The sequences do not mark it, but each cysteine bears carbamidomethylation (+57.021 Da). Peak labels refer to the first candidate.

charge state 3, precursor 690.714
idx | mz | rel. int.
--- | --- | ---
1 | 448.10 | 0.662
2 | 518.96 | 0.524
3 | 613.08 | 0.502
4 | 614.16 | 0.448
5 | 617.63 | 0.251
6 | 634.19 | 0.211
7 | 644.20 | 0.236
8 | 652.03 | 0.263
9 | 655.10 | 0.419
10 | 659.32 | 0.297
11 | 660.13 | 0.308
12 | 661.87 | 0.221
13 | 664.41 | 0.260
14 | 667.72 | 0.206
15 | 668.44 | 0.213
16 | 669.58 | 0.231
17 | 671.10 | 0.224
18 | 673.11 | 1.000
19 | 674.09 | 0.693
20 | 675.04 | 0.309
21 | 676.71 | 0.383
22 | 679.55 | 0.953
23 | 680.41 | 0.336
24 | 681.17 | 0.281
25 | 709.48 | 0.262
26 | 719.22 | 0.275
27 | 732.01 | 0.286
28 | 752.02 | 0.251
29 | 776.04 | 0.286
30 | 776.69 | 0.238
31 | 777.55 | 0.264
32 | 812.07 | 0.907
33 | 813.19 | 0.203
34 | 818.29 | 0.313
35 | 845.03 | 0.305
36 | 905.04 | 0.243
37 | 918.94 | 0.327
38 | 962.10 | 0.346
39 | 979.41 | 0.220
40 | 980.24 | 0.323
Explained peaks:
* 448.10 = y4
* 818.29 = y7
* 660.13 = y13^2
* 709.48 = y14^2
* 776.69 = b16^2
* 812.07 = b17^2
* 918.94 = b19^2
* 518.96 = b12^2 or y5
* 979.41 = b11 or y20^2
Possible peptides: {"LAQGVLAVAGVGSEWLADVSK": "90%"}
Formula: C93H152N24O29; Explained intensity: 26%; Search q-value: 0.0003; Neutral mass: 2069.120 Da; Order taken from the database: L1-A7, A9-E14, W15-L16, D18-V19, S20-K21

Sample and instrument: The proteins underwent trypsin digestion. Acquired with CID fragmentation. Low-resolution MS/MS; allow 0.5 m/z on fragment masses.